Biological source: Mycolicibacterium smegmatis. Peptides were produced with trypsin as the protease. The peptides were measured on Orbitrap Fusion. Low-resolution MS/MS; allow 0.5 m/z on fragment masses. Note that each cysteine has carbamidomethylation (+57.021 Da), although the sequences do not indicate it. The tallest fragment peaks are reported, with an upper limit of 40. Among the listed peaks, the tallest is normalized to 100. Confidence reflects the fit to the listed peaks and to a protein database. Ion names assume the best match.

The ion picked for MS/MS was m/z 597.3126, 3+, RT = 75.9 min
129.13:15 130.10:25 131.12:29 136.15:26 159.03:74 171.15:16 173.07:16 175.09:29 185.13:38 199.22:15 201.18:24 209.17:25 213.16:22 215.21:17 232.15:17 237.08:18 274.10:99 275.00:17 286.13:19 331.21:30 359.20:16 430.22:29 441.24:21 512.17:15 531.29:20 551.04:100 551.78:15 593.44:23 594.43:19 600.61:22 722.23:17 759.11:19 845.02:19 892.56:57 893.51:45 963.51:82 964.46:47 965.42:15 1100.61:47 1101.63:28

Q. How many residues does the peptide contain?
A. A total of 17 residues.

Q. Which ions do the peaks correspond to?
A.
175.09	y1
232.15	y2
331.21	y3
430.22	y4
593.44	y5
892.56	y8
963.51	y9
1100.61	y10
551.04	y10^2
600.61	y11^2
759.11	y14^2
845.02	y16^2
159.03	b2
274.10	b3
215.21	y2-NH3
131.12	a2
359.20	a4
136.15	immonium Y
964.46	y9 iso1
1101.63	y10 iso1

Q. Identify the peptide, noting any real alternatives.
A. TGDLGFVHAGELYVVGR
P(correct): 99%